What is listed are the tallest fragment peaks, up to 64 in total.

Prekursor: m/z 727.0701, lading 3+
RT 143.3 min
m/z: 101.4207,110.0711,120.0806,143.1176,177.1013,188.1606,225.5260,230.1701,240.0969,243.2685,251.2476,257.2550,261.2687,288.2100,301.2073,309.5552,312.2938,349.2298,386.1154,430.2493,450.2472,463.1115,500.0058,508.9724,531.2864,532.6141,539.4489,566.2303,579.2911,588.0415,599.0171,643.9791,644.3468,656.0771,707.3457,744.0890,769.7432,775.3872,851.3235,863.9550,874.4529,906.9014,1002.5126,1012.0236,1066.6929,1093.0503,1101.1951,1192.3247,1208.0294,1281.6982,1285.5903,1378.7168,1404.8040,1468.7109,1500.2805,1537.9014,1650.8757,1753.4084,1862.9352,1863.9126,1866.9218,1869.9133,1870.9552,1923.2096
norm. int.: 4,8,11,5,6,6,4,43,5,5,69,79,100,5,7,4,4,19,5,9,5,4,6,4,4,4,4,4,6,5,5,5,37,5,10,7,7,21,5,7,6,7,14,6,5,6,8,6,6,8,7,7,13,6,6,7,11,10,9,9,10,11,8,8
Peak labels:
* 450.2472 = y3 +FQR
* 579.2911 = y4 +E
* 707.3457 = y5 +Q
* 1404.8040 = y9
* 1650.8757 = y11 +DM
* 301.2073 = b1 +[TMT6plex]-A
* 430.2493 = b2 +E
* 644.3468 = b4 +VD
* 775.3872 = b5 +M
* 874.4529 = b6 +V
* 1002.5126 = b7 +Q
* 120.0806 = Imm-F
* 230.1701 = cleaved tag
Peptide call: [TMT6plex]-AEVDMVQIK[TMT6plex]QEFQR
Assignment confidence: 99%
Modified residues: a TMT 6/10/11-plex tag on the N-terminus and a TMT 6/10/11-plex tag on K9
Matched intensity: 26%
Cleavages seen: 10 of 13
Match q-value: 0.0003
Protein match: Annexin (MGAL_10B077544, A0A8B6CAA6)
Protein positions: 444-457
Residues whose order the peaks leave open: I8-K9, F12-R14

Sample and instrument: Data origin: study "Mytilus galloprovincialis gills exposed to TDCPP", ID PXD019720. The sample originates from Mytilus galloprovincialis. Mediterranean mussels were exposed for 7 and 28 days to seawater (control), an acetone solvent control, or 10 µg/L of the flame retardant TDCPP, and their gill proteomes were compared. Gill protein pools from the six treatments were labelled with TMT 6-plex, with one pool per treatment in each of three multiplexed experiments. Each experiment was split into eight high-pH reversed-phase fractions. Sample conditions: run type: fraction series; material: gills; mixed conditions: control, solvent control (acetone) and TDCPP 10 µg/L at 7 and 28 days; extract: high pH reversed-phase peptide fraction; fraction: fraction 5. The protease here was trypsin. Run on LTQ Orbitrap Elite.